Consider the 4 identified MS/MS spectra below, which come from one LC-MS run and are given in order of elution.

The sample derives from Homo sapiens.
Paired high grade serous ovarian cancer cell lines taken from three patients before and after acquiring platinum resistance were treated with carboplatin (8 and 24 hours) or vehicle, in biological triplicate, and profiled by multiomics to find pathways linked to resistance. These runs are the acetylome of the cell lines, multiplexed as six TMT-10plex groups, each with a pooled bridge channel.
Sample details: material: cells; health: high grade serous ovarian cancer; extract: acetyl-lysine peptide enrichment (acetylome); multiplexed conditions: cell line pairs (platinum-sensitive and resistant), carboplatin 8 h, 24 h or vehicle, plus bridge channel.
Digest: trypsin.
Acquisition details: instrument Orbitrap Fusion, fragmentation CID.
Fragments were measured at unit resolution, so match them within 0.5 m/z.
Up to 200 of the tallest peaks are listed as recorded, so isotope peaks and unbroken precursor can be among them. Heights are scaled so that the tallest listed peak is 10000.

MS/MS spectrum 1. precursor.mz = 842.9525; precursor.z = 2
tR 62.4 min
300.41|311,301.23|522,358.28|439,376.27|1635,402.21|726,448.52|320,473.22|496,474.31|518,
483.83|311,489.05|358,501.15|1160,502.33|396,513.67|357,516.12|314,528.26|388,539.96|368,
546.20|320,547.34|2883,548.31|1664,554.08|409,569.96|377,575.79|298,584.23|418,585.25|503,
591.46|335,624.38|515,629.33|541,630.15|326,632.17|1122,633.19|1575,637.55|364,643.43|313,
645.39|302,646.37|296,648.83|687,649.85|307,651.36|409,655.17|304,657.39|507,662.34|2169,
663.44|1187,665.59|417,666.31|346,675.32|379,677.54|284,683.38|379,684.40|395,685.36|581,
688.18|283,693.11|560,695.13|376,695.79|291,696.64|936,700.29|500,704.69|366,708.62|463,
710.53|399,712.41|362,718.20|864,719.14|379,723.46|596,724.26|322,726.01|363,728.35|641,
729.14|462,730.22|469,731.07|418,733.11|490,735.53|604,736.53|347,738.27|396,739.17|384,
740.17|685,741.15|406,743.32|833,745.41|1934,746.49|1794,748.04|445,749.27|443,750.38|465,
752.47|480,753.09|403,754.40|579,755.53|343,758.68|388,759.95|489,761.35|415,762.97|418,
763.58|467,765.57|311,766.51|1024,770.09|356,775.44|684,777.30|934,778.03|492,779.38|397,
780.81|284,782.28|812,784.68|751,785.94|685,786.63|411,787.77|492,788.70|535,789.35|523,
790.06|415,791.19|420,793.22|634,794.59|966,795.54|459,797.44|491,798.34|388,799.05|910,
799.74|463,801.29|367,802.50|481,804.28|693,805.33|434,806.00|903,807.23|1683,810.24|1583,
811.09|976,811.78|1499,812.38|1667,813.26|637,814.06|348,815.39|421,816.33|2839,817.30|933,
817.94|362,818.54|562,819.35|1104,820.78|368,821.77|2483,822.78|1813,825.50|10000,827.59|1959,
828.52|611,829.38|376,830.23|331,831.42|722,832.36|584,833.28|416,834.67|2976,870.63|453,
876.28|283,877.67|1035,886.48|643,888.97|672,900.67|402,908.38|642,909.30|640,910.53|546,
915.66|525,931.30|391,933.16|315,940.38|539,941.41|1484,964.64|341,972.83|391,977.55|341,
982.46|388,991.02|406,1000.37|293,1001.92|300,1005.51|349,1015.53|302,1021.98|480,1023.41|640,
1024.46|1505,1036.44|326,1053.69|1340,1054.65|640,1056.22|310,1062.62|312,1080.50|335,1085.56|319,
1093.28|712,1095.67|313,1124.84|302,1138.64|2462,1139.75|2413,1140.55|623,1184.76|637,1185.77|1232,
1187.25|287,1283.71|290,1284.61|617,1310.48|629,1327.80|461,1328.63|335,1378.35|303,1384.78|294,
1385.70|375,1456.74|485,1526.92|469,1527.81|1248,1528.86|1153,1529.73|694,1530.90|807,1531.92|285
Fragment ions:
- y1, 376.27
- y3, 547.34
- y4, 662.34
- y5, 777.30
- y7, 1053.69
- y9, 1283.71
- y10, 1384.78
- b1, 301.23
- b2, 402.21
- b5, 745.41
- b8, 1138.64
- y1-H2O, 358.28
- b7-H2O, 1005.51
- y4 iso1, 663.44
- y7 iso1, 1054.65
Ranking:
#1 [TMT6plex]-ATVMLYDDGNK[TMT6plex]: 0.99

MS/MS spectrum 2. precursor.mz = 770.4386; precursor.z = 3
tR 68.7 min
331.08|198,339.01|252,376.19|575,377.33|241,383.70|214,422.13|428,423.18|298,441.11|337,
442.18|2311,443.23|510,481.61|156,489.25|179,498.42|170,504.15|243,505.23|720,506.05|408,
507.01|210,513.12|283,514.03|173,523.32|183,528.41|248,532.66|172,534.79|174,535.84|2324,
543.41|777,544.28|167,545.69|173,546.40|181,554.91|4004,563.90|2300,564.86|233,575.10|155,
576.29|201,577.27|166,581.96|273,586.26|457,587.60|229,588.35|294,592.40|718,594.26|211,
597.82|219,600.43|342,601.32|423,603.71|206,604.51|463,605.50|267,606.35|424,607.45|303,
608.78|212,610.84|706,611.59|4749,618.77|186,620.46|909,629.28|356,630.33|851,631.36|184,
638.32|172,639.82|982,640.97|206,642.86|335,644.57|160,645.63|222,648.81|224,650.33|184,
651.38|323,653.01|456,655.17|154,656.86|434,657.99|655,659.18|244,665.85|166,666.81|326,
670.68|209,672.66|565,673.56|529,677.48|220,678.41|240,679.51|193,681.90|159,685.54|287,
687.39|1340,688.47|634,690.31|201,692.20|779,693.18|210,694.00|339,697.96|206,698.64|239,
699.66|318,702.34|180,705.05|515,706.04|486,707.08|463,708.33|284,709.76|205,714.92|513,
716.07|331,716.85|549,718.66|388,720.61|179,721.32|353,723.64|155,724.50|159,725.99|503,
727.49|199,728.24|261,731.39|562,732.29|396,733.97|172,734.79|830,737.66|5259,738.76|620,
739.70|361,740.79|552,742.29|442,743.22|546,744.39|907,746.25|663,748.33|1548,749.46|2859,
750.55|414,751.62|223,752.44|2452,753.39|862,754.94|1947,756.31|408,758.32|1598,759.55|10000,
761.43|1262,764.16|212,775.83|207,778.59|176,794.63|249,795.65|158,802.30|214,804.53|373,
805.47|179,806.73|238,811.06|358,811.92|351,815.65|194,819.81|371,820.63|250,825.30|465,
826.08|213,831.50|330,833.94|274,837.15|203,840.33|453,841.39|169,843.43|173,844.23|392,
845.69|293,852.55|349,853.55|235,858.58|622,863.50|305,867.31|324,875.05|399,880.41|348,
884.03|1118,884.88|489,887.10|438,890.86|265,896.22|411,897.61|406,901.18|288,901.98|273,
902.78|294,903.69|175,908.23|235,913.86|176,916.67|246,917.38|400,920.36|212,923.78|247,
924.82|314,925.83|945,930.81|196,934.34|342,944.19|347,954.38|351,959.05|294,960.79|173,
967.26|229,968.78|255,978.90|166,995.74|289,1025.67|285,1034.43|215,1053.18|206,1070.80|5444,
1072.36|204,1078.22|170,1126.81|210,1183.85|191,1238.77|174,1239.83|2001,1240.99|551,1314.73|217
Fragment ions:
- y3, 442.18
- y5, 630.33
- y6, 758.32
- y9, 1070.80
- y9²⁺, 535.84
- b4, 586.26
- b5, 687.39
- b7, 897.61
- b8, 1025.67
- b9²⁺, 563.90
- b10, 1239.83
- b10²⁺, 620.46
- b15²⁺, 884.03
- b9-H2O²⁺, 554.91
- b10-H2O²⁺, 611.59
- b16-H2O²⁺, 925.83
- y3 iso1, 443.23
- y5 iso1, 631.36
- b5 iso1, 688.47
- b10 iso1, 1240.99
Ranking:
#1 [TMT6plex]-TIAATPIQTLPQSQSTPK[Acetyl]R: 0.99

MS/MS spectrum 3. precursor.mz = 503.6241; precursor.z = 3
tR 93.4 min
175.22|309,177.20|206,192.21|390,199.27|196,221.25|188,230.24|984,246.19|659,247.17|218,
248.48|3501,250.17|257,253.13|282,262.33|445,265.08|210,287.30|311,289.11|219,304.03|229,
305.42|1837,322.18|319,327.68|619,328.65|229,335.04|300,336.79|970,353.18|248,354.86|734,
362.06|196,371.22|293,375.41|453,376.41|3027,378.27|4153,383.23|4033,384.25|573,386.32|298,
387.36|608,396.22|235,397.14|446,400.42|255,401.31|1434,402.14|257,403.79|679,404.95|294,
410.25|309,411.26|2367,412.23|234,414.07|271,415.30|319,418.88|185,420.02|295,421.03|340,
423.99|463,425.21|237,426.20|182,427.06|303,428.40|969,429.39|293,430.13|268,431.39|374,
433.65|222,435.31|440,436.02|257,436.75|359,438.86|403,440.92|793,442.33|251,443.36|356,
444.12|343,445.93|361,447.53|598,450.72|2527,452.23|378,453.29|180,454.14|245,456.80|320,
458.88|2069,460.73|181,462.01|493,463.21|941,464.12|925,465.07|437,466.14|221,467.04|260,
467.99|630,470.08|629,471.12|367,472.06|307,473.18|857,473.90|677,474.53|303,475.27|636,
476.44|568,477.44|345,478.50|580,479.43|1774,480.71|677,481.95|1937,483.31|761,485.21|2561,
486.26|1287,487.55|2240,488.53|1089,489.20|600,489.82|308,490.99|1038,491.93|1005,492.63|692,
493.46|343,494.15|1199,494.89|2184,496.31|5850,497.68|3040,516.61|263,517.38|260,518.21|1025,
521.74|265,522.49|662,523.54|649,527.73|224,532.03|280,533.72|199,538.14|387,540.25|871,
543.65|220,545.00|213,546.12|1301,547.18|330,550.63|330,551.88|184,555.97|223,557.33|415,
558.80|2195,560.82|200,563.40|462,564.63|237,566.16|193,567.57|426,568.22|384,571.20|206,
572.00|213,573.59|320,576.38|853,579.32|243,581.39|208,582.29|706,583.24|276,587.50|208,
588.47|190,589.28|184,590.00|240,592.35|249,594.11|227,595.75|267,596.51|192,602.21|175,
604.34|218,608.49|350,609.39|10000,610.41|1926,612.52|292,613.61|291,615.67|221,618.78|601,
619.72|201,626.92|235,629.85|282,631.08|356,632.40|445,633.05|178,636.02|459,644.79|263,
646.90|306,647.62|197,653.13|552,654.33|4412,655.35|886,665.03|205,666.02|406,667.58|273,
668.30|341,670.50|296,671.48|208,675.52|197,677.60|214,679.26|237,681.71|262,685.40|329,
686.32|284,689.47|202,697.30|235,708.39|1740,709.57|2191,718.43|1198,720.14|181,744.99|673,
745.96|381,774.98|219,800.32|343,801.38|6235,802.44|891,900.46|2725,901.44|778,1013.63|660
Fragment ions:
- y3, 383.23
- y4, 496.31
- y5, 609.39
- y5²⁺, 305.42
- y6, 708.39
- y7²⁺, 428.40
- y8²⁺, 485.21
- y9³⁺, 378.27
- b2, 540.25
- b3, 654.33
- b4, 801.38
- b4²⁺, 401.31
- b5, 900.46
- b5²⁺, 450.72
- b6, 1013.63
- precursor-H2O³⁺, 497.68
- y3 iso1, 384.25
- y5 iso1, 610.41
- b3 iso1, 655.35
- b4 iso1, 802.44
- b5 iso1, 901.44
Ranking:
#1 [TMT6plex]-FYNFVILHAR: 0.99

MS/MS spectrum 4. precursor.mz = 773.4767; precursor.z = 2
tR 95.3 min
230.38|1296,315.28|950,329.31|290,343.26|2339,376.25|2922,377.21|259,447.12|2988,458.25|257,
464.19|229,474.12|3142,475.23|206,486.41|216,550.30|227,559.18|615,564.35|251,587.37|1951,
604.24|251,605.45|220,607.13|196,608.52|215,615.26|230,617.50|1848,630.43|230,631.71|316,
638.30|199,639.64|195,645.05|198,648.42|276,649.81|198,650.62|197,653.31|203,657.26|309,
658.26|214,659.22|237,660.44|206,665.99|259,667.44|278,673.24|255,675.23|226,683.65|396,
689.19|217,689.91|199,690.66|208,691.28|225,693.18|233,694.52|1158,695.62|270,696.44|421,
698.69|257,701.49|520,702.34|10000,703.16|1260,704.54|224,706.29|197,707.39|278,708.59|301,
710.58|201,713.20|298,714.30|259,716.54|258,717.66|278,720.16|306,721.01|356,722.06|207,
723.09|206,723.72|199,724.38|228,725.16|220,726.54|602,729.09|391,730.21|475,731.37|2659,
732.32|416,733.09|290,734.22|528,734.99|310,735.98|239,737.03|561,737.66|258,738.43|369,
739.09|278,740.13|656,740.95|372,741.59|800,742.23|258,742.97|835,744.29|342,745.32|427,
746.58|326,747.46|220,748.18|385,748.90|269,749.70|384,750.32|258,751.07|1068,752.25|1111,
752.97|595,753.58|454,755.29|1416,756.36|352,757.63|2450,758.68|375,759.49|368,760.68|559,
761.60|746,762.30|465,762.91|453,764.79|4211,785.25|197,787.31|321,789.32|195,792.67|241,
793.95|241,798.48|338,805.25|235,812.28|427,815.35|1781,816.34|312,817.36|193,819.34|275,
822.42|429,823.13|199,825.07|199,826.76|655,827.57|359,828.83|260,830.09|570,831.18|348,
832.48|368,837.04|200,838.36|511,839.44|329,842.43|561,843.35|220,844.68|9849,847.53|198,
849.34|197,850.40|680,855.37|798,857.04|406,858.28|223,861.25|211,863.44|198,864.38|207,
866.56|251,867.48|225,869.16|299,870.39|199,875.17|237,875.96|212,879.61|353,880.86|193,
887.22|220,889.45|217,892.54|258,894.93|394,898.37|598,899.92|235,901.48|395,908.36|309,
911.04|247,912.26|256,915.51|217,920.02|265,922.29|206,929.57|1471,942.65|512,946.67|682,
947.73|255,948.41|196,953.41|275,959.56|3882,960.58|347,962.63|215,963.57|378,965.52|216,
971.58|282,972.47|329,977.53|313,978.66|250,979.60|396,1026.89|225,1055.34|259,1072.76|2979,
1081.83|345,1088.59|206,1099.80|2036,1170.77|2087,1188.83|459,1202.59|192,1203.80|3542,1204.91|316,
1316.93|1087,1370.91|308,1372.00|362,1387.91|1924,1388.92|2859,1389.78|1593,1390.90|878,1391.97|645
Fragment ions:
- y1, 376.25
- y2, 447.12
- y3, 617.50
- y4, 731.37
- y5, 844.68
- y6, 959.56
- y7, 1072.76
- y8, 1203.80
- b1, 343.26
- b2, 474.12
- b3, 587.37
- b4, 702.34
- b5, 815.35
- b6, 929.57
- b7, 1099.80
- b8, 1170.77
- a1, 315.28
- precursor-H2O²⁺, 764.79
- y1 iso1, 377.21
- b2 iso1, 475.23
- b4 iso1, 703.16
- y4 iso1, 732.32
- b5 iso1, 816.34
- y6 iso1, 960.58
- y8 iso1, 1204.91
Ranking:
#1 [TMT6plex]-LMLDLNK[Acetyl]AK[TMT6plex]: 0.99